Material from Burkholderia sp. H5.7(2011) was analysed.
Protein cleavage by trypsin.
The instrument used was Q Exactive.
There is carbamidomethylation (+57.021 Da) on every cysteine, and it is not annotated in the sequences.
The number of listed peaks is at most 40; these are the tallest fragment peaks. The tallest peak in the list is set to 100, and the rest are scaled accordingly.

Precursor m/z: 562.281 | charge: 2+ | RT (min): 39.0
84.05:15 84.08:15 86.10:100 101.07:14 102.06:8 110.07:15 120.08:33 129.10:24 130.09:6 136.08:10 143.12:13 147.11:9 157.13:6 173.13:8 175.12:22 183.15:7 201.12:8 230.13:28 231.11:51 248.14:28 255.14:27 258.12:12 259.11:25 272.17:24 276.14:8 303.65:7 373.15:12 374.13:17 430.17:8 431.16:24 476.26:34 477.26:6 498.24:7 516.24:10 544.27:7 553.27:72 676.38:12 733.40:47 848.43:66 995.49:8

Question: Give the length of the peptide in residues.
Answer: Residue count: 10.

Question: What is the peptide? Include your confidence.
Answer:
1) QFDGISGFPR	99%

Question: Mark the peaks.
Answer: 84.05 imm(Q-17); 86.10 imm(L/I); 101.07 a(1); 120.08 imm(F); 173.13 int IS-28; 175.12 y(1); 201.12 int IS; 248.14 a(2); 255.14 y(2)-17; 258.12 b(2)-18; 259.11 b(2)-17; 272.17 y(2); 276.14 b(2); 373.15 b(3)-18; 374.13 b(3)-17; 430.17 b(4)-18; 431.16 b(4)-17; 476.26 y(4); 553.27 precursor-18(2+); 676.38 y(6); 733.40 y(7); 848.43 y(8); 995.49 y(9)